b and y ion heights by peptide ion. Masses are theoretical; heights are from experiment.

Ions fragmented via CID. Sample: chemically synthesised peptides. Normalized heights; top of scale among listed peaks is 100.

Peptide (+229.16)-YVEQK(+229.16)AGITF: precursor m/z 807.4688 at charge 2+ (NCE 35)
393.2336 13 b1
492.3019 10 b2
553.8342 25 b5^2
589.3527 23 b6^2
617.8635 79 b7^2
621.3445 19 b3
674.4055 100 b8^2
724.9293 58 b9^2
749.4031 7 b4
865.5345 8 y6
993.5930 12 y7
1106.6610 3 b5
1122.6356 13 y8
1177.6981 2 b6
1221.7041 14 y9
1234.7196 2 b7
1347.8037 2 b8

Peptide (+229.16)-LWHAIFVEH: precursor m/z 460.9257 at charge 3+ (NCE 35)
156.0768 13 y1
285.1194 5 y2
333.6999 100 b3^2
343.2543 2 b1
369.2184 94 b4^2
384.1878 5 y3
425.7605 38 b5^2
426.7218 6 y7^2
499.2947 23 b6^2
529.3336 5 b2
531.2562 34 y4
548.8289 20 b7^2
613.3502 51 b8^2
644.3402 32 y5
666.3925 9 b3
715.3774 27 y6
737.4296 5 b4
850.5137 5 b5

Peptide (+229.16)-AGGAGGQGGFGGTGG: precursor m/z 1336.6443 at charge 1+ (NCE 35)
415.2502 12 b3
486.2874 27 b4
495.2198 1 y6
543.3088 24 b5
552.2413 2 y7
600.3303 27 b6
609.2627 5 y8
728.3889 92 b7
737.3213 2 y9
785.4103 48 b8
794.3428 3 y10
842.4318 71 b9
851.3642 7 y11
922.4013 3 y12
979.4228 5 y13
989.5002 100 b10
1036.4442 22 y14
1046.5217 72 b11
1103.5431 63 b12
1204.5908 73 b13
1261.6123 39 b14

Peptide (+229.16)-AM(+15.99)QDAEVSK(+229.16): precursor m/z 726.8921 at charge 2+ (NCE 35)
301.2073 5 b1
376.2757 10 y1
439.2451 5 y6^2
448.2427 11 b2
463.3078 33 y2
503.2744 3 y7^2
562.3762 29 y3
576.3013 15 b3
691.4188 100 y4
762.4559 80 y5
877.4828 13 y6
891.4080 19 b6
990.4764 13 b7
1005.5414 9 y7
1077.5084 7 b8
1152.5768 8 y8

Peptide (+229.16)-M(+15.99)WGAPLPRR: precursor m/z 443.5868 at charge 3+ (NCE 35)
175.1190 48 y1
214.6400 16 y3^2
271.1821 4 y4^2
319.7085 87 y5^2
331.2201 25 y2
355.2270 48 y6^2
377.2056 21 b1
383.7378 9 y7^2
428.2728 100 y3
476.7774 12 y8^2
541.3569 25 y4
563.2849 2 b2
577.8207 45 b8^2
620.3064 21 b3
638.4097 20 y5
691.3435 55 b4
788.3962 4 b5
901.4803 2 b6

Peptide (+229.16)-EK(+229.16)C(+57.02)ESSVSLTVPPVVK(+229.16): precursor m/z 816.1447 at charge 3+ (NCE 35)
336.2363 2 y4^2
358.7390 1 b2^2
359.2128 3 b1
376.2757 9 y1
384.7627 20 y5^2
438.7543 1 b3^2
475.3441 5 y2
503.2756 4 b4^2
541.3627 2 y8^2
546.7916 3 b5^2
574.4125 4 y3
590.3076 2 b6^2
634.4130 2 y10^2
639.8419 7 b7^2
671.4653 8 y4
683.3578 14 b8^2
716.4707 7 b2
721.4450 4 y12^2
739.8999 13 b9^2
768.5181 100 y5
785.9663 9 y13^2
790.4237 42 b10^2
839.9579 43 b11^2
865.9816 4 y14^2
867.5865 7 y6
876.5013 2 b3
888.4843 5 b12^2
968.6342 5 y7
986.5449 5 b14^2
1005.5439 4 b4
1036.0791 9 b15^2
1044.6106 3 y15^2
1081.7183 4 y8
1168.7502 2 y9
1365.7085 1 b8
1478.7925 1 b9
1678.9086 5 b11

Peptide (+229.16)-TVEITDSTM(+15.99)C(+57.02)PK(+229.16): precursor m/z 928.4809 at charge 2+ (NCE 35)
331.2179 9 b1
376.2757 26 y1
430.2863 9 b2
473.3285 35 y2
559.3289 39 b3
592.7781 4 y8^2
633.3591 13 y3
672.4130 22 b4
763.3756 9 y11^2
773.4606 13 b5
780.3945 4 y4
881.4422 13 y5
888.4876 100 b6
968.4742 48 y6
975.5196 9 b7
1076.5673 4 b8
1083.5012 13 y7
1184.5488 26 y8
1223.6027 4 b9
1297.6329 13 y9
1383.6333 17 b10
1426.6755 13 y10